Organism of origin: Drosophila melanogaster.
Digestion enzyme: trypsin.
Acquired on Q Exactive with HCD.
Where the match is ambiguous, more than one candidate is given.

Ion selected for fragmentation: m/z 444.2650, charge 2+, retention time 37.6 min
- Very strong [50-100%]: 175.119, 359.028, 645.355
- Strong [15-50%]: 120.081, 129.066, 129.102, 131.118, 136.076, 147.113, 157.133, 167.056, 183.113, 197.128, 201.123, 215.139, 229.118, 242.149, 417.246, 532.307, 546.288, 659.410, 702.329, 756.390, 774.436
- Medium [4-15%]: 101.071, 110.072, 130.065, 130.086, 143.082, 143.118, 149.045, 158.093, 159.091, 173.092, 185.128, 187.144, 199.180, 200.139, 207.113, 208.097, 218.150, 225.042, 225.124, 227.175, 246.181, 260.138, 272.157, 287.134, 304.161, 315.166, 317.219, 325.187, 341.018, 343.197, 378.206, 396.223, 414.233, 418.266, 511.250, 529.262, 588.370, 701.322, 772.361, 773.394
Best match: LDAGLTAVK, confident, 99%
Modified residues: none
Mass error: +3.4 ppm
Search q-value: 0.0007
Neutral mass: 886.515 Da
Residues whose order the peaks leave open: G4-L5
Assigned peaks: y1-H2O 129.102; y1-NH3 130.086; y1 147.113; a2 201.123; b2 229.118; internal AGL 242.149; y2 246.181; a3 272.157; y3 317.219; internal AGLT 343.197; y4 418.266; y6 588.370; y7 659.410; y8 774.436